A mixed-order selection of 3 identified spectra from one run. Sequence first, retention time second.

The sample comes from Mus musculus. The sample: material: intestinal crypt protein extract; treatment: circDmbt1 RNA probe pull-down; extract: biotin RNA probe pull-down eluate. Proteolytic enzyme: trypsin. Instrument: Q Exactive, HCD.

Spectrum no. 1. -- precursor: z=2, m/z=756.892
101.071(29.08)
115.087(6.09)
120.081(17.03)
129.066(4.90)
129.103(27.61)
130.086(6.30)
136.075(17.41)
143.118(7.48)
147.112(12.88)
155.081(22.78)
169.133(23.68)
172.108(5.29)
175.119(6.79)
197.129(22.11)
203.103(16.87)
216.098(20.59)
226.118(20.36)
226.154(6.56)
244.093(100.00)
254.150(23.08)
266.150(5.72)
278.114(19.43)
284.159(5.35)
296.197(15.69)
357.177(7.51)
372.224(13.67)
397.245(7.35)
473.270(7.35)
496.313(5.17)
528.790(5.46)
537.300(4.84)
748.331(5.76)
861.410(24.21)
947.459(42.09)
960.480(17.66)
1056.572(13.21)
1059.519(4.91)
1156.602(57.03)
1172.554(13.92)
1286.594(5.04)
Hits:
1. [Carbamidomethyl]-ADIPVVIC[Carbamidomethyl]DTPQK	high
Peak labels: y1 147.112 | y3 372.224 | y4 473.270 | y6 748.331 | y7 861.410 | y8 960.480 | y10 1156.602 | b1 129.066 | b2 244.093 | b3 357.177 | y1-H2O 129.103 | y1-NH3 130.086 | a1 101.071 | a2 216.098 | int. PV-CO 169.133 | int. PV 197.129 | int. PQ 226.118 | int. PVV 296.197
Recorded at 44.9 min

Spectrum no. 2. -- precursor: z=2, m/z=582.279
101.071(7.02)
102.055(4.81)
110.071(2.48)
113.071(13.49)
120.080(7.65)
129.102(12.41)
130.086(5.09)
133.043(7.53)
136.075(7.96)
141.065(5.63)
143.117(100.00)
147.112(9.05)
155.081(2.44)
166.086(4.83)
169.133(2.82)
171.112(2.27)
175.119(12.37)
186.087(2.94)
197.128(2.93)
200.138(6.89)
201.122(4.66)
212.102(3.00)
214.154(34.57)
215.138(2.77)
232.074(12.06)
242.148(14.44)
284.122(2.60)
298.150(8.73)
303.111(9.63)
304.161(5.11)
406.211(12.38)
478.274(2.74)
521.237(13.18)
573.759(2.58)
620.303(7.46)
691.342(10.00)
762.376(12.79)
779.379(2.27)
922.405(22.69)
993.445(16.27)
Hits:
1. [Carbamidomethyl]-IAC[Carbamidomethyl]AAVDC[Carbamidomethyl]VK	high
Peak labels: y1 147.112 | y3 406.211 | y4 521.237 | y5 620.303 | y6 691.342 | y7 762.376 | y8 922.405 | y9 993.445 | b1 171.112 | b2 242.148 | y1-H2O 129.102 | y1-NH3 130.086 | a1 143.117 | a2 214.154 | precursor-NH3 2+ 573.759 | int. AC[Carbamidomethyl] 232.074 | int. AC[Carbamidomethyl]A 303.111 | Imm-C(cam) 133.043
Recorded at 26.6 min

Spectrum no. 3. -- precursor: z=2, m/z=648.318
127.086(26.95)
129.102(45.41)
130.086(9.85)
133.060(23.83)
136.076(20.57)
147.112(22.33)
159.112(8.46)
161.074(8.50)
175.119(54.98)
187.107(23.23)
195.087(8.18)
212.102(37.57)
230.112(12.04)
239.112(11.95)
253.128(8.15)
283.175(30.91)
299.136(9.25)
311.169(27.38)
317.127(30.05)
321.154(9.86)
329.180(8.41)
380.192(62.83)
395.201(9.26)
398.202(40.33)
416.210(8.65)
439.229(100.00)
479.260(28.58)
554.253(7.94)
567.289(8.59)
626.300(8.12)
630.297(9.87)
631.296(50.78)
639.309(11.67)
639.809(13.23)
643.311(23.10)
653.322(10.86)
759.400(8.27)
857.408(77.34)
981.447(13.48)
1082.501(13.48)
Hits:
1. [Carbamidomethyl]-RTAQEVDTYR	high
Peak labels: y1 175.119 | y3 439.229 | y4 554.253 | y5 653.322 | y8 981.447 | y9 1082.501 | b5 643.311 | b7 857.408 | y2-NH3 321.154 | precursor-H2O 2+ 639.309 | precursor-NH3 2+ 639.809 | Imm-Y 136.076
Recorded at 15.4 min